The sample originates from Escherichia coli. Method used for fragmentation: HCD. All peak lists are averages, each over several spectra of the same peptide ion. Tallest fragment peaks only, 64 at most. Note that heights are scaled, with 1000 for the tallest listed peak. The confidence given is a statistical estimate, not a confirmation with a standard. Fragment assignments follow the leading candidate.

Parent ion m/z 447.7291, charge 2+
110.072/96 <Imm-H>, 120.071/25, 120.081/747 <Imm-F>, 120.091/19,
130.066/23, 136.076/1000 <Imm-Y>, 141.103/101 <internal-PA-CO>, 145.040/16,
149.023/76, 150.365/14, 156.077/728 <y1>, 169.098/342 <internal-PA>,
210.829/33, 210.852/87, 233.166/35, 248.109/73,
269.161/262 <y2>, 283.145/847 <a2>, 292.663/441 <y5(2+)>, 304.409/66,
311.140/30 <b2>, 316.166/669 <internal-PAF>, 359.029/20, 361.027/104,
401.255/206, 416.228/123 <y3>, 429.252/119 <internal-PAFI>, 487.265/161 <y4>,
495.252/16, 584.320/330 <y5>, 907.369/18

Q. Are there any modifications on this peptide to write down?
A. No, none.

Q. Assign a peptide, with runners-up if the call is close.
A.
1) FYPAFIH: near certain

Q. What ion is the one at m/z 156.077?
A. The ion observed at m/z 156.077 is y1. It represents the last residue (H), charge 1+.

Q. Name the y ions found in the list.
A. y1, y2, y3, y4 and y5.

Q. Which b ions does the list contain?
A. b2.

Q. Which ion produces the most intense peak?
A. m/z 136.076: Imm-Y, the immonium ion of tyrosine.